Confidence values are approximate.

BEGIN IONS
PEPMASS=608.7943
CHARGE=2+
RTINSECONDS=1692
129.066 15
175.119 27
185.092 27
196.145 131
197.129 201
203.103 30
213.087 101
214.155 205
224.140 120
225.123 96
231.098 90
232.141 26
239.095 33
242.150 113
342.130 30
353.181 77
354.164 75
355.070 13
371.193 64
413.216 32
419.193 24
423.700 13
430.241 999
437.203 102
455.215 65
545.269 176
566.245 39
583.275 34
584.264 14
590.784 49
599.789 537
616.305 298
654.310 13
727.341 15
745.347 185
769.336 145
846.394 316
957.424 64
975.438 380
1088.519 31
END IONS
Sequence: QLETQ(deam)ADPTGR (99%)
PTMs: deamidation on Q5
Molecular formula: C49H81N15O21
Theoretical neutral mass: 1215.5731 Da
From protein: Myeloid differentiation primary response protein MyD88 (MYD88, Q99836)
Position in protein: 63-73
Organism: Homo sapiens
Order taken from the database: P8-T9
Marked peaks: y1 at 175.119 | y2 at 232.141 | y4 at 430.241 | y5 at 545.269 | y6 at 616.305 | y7 at 745.347 | y8 at 846.394 | y8^2+ at 423.700 | y9 at 975.438 | y10 at 1088.519 | b2 at 242.150 | b3 at 371.193 | y4-17 at 413.216 | y7-18 at 727.341 | y9-18 at 957.424 | b2-18 at 224.140 | b2-17 at 225.123 | b3-18 at 353.181 | b3-17 at 354.164 | b4-17 at 455.215 | b5-18 at 583.275 | b6-18 at 654.310 | b7-18 at 769.336 | a2 at 214.155 | prec-18^2+ at 599.789 | int. DP-28 at 185.092 | int. ET-28 at 203.103 | int. DP at 213.087 | int. ET at 231.098

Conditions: The analysed material came from Homo sapiens. Protease used: trypsin. Fragmentation used: HCD.